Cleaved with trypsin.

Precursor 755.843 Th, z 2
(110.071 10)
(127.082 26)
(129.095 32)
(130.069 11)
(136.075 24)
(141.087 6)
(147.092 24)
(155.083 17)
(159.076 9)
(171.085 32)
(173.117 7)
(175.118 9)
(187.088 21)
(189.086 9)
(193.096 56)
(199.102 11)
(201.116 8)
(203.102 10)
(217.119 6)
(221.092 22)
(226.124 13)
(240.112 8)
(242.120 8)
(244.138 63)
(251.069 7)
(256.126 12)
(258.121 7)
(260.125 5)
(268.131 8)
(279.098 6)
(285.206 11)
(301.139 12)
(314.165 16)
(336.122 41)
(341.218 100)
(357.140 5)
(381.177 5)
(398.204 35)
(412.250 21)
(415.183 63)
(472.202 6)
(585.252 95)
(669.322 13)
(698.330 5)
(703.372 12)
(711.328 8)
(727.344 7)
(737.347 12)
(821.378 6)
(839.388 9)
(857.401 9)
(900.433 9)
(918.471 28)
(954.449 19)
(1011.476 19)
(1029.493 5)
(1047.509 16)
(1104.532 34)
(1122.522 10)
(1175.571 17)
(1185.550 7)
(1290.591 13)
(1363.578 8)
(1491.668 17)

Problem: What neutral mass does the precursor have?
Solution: The expression (m/z − 1.00728) × 2 evaluates to 1509.671 Da.

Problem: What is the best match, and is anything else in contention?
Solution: GYDAGENTYQAPPK
Reliability: 99%
Next best: none close

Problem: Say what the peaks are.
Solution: y3 341.218; a2 193.096; b3 336.122; y10 1104.532; y8 918.471; imm. Y 136.075; b2 221.092; y4 412.250; y11 1175.571; y9 1047.509; y12 1290.591; y6 703.372; y13^2 727.344; y9-H2O 1029.493